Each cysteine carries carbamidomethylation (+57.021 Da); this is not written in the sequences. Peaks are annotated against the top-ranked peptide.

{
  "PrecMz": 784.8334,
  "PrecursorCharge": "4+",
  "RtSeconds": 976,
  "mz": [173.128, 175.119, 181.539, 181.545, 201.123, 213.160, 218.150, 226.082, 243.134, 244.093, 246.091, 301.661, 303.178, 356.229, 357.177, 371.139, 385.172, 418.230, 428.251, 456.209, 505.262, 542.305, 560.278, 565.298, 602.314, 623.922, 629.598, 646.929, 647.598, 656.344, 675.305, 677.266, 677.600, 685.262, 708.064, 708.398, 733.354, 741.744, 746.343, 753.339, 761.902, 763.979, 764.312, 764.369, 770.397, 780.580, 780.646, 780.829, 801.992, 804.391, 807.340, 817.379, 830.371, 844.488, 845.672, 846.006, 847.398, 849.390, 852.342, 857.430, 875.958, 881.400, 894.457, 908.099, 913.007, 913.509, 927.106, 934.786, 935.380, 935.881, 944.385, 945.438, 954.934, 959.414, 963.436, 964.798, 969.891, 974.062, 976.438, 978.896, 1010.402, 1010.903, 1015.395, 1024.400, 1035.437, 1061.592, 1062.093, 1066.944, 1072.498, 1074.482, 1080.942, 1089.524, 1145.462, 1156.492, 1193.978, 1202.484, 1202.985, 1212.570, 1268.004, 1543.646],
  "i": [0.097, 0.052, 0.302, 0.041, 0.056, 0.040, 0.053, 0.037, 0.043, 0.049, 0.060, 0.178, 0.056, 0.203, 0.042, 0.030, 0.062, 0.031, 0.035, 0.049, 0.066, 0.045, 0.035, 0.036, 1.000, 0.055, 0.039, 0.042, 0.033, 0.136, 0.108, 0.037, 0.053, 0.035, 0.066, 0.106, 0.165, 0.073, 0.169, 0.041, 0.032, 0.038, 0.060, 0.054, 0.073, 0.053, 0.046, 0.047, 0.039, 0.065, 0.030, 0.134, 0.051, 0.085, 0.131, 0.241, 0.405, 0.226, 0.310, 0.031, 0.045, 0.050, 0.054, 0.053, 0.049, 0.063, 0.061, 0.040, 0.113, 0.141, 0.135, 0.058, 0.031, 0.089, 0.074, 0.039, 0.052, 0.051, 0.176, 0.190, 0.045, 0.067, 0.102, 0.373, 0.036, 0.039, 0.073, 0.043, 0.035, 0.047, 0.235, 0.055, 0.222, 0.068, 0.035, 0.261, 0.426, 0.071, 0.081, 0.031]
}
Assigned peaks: [(218.150, "y2+ +AK"), (418.230, "y4+ +AE"), (505.262, "y5+ +S"), (602.314, "y6+ +P"), (301.661, "y6++"), (733.354, "y7+ +M"), (847.398, "y8+ +N"), (976.438, "y9+ +E"), (1089.524, "y10+ +L"), (201.123, "b2+ +SL"), (1156.492, "b10+"), (1543.646, "b13+ +SHY"), (852.342, "b14++ +C"), (944.385, "b16++ +PS"), (1024.400, "b17++ +C"), (1080.942, "b18++ +L"), (1145.462, "b19++ +E"), (763.979, "b19+++"), (1202.484, "b20++ +N"), (801.992, "b20+++"), (1268.004, "b21++ +M"), (845.672, "b21+++"), (830.371, "y8-NH3+"), (959.414, "y9-NH3+"), (1072.498, "y10-NH3+"), (935.380, "b16-H2O++"), (1015.395, "b17-H2O++"), (1193.978, "b20-NH3++"), (173.128, "a2+"), (780.580, "p-NH3++++"), (226.082, "internal EN-H2O"), (243.134, "internal LE"), (244.093, "internal EN"), (246.091, "internal NM"), (357.177, "internal LEN"), (385.172, "internal PSAE"), (456.209, "internal PSAEA"), (764.312, "b19+++ iso1"), (780.829, "p-NH3++++ iso1"), (846.006, "b21+++ iso1"), (935.881, "b16-H2O++ iso1"), (1202.985, "b20++ iso1")]
Shortlist:
1. SLECVSHEVDSHYCPSCLENMPSAEAK: 0.99
Calculated monoisotopic mass: 3135.3042 Da
Mass error: +0.1 ppm
Explained intensity: 60%
Cleavages seen: 13 of 26
Protein match: Dynactin subunit 4 (DCTN4, Q9UJW0)
Protein positions: 38-64
Neutral mass: 3135.304 Da

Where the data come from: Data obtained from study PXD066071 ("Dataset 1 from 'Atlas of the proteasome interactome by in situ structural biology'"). The sample was obtained from Homo sapiens. Experimental condition: treatment: in situ SDA crosslinking with UV; fraction: SEC fraction 6. The protein sample was treated with trypsin for digestion. Instrument = Orbitrap Eclipse.